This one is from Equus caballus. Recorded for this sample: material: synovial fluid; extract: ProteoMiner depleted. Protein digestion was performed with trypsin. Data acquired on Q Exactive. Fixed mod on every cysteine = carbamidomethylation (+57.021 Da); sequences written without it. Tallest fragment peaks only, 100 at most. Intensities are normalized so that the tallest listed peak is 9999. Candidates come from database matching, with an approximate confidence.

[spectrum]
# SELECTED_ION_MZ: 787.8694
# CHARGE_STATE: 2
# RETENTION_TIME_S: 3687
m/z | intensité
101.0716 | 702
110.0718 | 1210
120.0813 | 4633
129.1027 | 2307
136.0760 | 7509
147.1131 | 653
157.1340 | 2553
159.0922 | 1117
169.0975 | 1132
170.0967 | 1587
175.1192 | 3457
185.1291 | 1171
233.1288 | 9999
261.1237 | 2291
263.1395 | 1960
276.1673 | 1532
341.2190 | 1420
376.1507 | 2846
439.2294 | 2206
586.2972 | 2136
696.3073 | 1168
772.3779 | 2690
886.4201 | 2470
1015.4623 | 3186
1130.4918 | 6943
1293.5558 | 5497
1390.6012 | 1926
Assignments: 175.1192 [y1], 276.1673 [y2], 439.2294 [y3], 586.2972 [y4], 772.3779 [y5], 886.4201 [y6], 1015.4623 [y7], 1130.4918 [y8], 1293.5558 [y9], 1390.6012 [y10], 185.1291 [b2], 157.1340 [a2], 169.0975 [int. AP], 233.1288 [int. PY-CO], 261.1237 [int. PY], 376.1507 [int. PYD], 120.0813 [immonium F], 136.0760 [immonium Y], 159.0922 [immonium W]
Match: LAPYDENWFYTR (99%)
PTMs: none
Formula: C75H99N17O21
Calculated monoisotopic mass: 1573.7201 Da
Intensity explained: 86%
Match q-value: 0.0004
Taxon: Equus caballus
Measured neutral mass: 1573.724 Da